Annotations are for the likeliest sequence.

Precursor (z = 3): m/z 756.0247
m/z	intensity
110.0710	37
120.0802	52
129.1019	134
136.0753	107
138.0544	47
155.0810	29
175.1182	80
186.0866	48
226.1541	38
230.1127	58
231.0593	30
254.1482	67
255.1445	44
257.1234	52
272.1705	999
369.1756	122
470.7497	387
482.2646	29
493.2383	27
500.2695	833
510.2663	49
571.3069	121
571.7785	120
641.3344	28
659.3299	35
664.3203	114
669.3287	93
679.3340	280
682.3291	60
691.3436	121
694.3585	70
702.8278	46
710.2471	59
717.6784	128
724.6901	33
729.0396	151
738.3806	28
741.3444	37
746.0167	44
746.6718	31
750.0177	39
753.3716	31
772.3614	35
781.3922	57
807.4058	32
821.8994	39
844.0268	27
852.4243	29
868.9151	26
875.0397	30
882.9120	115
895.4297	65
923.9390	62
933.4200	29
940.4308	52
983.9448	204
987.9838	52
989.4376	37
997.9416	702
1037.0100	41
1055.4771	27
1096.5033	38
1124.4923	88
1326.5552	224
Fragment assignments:
ion	m/z
y1 +R	175.1182
y2 +P	272.1705
y9++	470.7497
y11++ +SD	571.7785
y13++ +FD	702.8278
y18+++	679.3340
y19+++ +D	717.6784
b2 +DD	231.0593
b9	1124.4923
b11 +SD	1326.5552
b17++	933.4200
b18++ +E	997.9416
y2-NH3	255.1445
y6-NH3	694.3585
y7-NH3	781.3922
y8-NH3	852.4243
y14-NH3++	772.3614
y15-NH3++	821.8994
y16-NH3++	895.4297
a9	1096.5033
parent-H2O+++	750.0177
TQ internal	230.1127
F immonium	120.0802
Best match: DDTQFVRFDSDAASPRGEPR
Confidence: fairly high
Molecular formula: C95H144N30O35; Calculated mass: 2265.0410 Da; Mass error: +5.0 ppm; Bond coverage: 8 of 19; Protein: HLA class I histocompatibility antigen, C alpha chain (HLA-C, P10321); Species: Homo sapiens; Order not fixed by the main ion series: T3-R7, F8-D9, S10-D11, A12-G17

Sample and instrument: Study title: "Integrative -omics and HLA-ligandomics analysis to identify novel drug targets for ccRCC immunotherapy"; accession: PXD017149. The sample originates from Homo sapiens. Sample details: material: tumor tissue; clinical group: clear cell renal cell carcinoma; extract: HLA class II peptides (Tü39 and L243 immunoprecipitation). No enzymatic digestion preceded the measurement of these peptides. These are HCD spectra acquired on LTQ Orbitrap.